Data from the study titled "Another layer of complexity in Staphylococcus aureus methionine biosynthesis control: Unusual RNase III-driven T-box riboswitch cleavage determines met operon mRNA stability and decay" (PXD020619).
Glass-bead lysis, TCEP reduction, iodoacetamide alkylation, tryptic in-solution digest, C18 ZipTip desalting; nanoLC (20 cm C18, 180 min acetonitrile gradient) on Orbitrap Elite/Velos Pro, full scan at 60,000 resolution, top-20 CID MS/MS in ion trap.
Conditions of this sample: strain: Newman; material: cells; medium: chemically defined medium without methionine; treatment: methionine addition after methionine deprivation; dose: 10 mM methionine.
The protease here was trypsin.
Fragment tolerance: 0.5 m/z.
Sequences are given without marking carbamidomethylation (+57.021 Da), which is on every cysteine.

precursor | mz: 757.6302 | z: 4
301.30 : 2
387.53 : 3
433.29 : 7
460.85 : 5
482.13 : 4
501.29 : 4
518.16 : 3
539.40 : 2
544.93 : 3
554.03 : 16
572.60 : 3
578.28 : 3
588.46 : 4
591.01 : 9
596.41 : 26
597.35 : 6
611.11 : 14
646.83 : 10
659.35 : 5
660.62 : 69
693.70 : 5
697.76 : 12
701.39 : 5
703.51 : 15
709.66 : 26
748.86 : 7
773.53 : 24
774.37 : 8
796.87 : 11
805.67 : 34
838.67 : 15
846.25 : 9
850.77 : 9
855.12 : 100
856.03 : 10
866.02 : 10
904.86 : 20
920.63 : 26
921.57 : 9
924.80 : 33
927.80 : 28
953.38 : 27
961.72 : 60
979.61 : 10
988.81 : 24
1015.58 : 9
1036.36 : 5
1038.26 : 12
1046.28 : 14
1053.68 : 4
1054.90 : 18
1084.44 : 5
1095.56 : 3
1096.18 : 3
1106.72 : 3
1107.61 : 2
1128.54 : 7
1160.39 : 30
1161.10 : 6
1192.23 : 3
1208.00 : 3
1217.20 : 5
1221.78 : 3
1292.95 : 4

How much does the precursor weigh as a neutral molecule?
Using (m/z − 1.00728) × 4, the mass is 3026.492 Da.

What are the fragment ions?
y4 (433.29); y5 +Y (596.41); y6 +L (709.66); y7 +E (838.67); y10^2+ +KVD (591.01); y12^2+ +WE (748.86); y13^2+ +N (805.67); y14^2+ +V (855.12); y15^2+ +V (904.86); y16^2+ +N (961.72); y17^2+ +W (1054.90); y17^3+ (703.51); y18^2+ +F (1128.54); y20^2+ +GA (1192.23); b7 (773.53); b7^2+ (387.53); b8 +F (920.63); b8^2+ (460.85); b9 +W (1106.72); b9^2+ (554.03); b10^2+ +N (611.11); b11^2+ +V (660.62); b15^2+ (924.80); b16^2+ +K (988.81); b17^2+ +V (1038.26); b19^2+ +DE (1160.39); b21^3+ +LY (866.02); b23^3+ +NA (927.80); y3-H2O (301.30); y14-H2O^2+ (846.25); b16-H2O^2+ (979.61); y8 or y16-NH3^2+ (953.38); y5 13C (597.35); b7 13C (774.37); b8 13C (921.57); b9 13C (1107.61)

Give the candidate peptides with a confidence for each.
RPDYIGAFWNVVNWEKVDELYNATK
Confidence in the match: very strong, 99%

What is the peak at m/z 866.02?
The peak at m/z 866.02 is b21^3+: the first 21 residues (RPDYIGAFWNVVNWEKVDELY), charge 3+.

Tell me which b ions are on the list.
b7, b8, b9, b10, b11, b15, b16, b17, b19, b21 and b23.